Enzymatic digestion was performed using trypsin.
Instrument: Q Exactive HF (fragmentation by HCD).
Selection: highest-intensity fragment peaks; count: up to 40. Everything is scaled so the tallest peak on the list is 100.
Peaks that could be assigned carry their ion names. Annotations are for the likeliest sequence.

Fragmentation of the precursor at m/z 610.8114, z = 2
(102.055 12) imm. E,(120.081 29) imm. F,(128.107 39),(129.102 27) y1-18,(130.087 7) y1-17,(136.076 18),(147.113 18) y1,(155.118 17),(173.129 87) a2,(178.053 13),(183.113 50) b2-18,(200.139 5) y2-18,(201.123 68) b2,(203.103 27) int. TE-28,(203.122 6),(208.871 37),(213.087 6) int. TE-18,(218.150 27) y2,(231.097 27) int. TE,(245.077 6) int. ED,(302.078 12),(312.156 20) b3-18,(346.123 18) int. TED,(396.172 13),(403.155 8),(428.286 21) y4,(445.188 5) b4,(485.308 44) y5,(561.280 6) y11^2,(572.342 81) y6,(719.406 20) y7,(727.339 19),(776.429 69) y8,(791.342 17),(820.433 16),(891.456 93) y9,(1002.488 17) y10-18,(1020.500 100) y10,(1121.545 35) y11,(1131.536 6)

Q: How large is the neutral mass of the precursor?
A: 1219.608 Da, i.e. (m/z − 1.00728) × 2.

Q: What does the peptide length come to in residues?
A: Residue count: 12.

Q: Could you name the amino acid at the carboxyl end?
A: Lysine (K).

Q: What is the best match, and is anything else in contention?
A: VTEDGFSGPIAK
Conf.: very strong, 99%
Alternative assignments: none

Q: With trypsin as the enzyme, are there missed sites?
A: Missed sites: 0.